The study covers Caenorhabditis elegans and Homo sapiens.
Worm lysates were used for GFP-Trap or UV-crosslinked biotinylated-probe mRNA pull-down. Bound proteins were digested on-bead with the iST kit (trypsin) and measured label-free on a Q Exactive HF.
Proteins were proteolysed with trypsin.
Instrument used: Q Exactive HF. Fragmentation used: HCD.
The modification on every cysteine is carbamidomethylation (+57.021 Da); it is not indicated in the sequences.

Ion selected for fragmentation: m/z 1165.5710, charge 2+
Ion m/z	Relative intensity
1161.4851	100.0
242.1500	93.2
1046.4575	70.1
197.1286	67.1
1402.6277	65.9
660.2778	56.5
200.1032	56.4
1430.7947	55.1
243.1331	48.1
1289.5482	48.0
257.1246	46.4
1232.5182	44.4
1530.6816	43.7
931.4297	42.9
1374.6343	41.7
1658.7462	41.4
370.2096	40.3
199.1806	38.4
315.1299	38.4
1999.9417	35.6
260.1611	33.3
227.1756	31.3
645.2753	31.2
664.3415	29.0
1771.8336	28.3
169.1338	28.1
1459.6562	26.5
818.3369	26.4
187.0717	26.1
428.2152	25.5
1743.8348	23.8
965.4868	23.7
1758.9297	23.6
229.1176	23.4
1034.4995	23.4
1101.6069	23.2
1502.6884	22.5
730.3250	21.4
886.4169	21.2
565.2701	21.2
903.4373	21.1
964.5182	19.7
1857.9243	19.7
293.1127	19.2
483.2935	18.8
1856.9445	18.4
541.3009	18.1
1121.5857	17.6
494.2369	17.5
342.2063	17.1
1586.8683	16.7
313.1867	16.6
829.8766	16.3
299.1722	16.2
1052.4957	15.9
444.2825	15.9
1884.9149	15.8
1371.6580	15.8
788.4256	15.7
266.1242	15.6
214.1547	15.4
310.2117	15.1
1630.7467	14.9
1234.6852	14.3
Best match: IDRCDSALDDAGLGAQLIDAQI
Match confidence: firm, 99%
Modified residues: only the fixed ones
Chemical formula: C96H160N28O37S
Monoisotopic mass: 2329.1220 Da
Mass error: +2.3 ppm
Intensity explained: 69%
Organism: Caenorhabditis elegans
Measured neutral mass: 2329.127 Da
Order not shown by the fragments: I1-D2, R3-D5, S6-L8, Q21-I22
Peak annotations: 187.0717 -> int. DA, 199.1806 -> int. LI-CO, 200.1032 -> int. AQ, 227.1756 -> int. LI, 229.1176 -> b_2, 242.1500 -> y_2-H2O, 243.1331 -> y_2-NH3, 257.1246 -> int. GAQ, 260.1611 -> y_2, 299.1722 -> int. AGLG, 313.1867 -> y_3-H2O, 315.1299 -> int. DAQ, 370.2096 -> int. LGAQ, 428.2152 -> y_4-H2O, 541.3009 -> y_5-H2O, 645.2753 -> b_12(2+), 660.2778 -> b_5, 730.3250 -> b_14(2+), 829.8766 -> b_16(2+), 886.4169 -> b_17(2+), 903.4373 -> a_8, 931.4297 -> b_8, 1046.4575 -> b_9, 1161.4851 -> b_10, 1232.5182 -> b_11, 1289.5482 -> b_12, 1374.6343 -> a_13, 1402.6277 -> b_13, 1459.6562 -> b_14, 1502.6884 -> a_15, 1530.6816 -> b_15, 1630.7467 -> a_16, 1658.7462 -> b_16, 1743.8348 -> a_17, 1771.8336 -> b_17, 1884.9149 -> b_18, 1999.9417 -> b_19